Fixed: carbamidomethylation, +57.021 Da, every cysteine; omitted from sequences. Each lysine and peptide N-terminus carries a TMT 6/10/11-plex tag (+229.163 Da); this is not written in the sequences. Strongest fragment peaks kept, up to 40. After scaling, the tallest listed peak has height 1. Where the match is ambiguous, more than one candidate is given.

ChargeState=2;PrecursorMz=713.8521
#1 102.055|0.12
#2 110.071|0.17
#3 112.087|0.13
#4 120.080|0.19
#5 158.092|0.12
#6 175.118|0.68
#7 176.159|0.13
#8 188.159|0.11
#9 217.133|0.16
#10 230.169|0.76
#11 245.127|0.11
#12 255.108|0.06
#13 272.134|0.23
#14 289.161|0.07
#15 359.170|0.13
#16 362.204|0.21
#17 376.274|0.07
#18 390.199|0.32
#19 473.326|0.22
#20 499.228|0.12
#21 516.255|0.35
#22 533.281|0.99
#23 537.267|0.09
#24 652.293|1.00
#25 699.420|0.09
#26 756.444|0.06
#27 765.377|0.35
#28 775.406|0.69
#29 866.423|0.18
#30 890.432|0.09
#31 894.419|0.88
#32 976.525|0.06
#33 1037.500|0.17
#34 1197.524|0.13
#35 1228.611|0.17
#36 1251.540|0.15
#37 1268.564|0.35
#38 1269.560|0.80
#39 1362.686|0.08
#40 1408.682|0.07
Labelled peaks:
175.118	y1 +R
289.161	y2 +N
533.281	y4 +PF
775.406	y6 +LE
890.432	y7 +D
1037.500	y8 +F
390.199	b1 +C
537.267	b2 +F
652.293	b3 +D
765.377	b4 +L
894.419	b5 +E
158.092	y1-NH3
272.134	y2-NH3
516.255	y4-NH3
362.204	a1
866.423	a5
217.133	internal PF-CO
245.127	internal PF
359.170	internal PFN
102.055	immonium E
112.087	immonium R-NH3
120.080	immonium F
230.169	whole tag
Suggested sequence: CFDLEPFNR (high)
Modified residues: only the fixed ones
Chemical formula: C61[13C]4H96N15[15N]O18S
Calculated monoisotopic mass: 1425.6914 Da
Precursor mass error: -1.2 ppm
Share of listed intensity explained: 74%
Bond coverage: 7 of 8
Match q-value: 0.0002
Protein: Cilia- and flagella-associated protein 61 N-terminal domain-containing protein (NEMVEDRAFT_v1g245069, A7SG85)
Residues: 252-260
Precursor neutral mass: 1425.690 Da

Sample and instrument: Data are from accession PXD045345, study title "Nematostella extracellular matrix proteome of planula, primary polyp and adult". The analysed material came from Nematostella vectensis. The sample: material: decellularized mesoglea (extracellular matrix). Proteins were subjected to digestion with trypsin. The mass spectrometer was Q Exactive.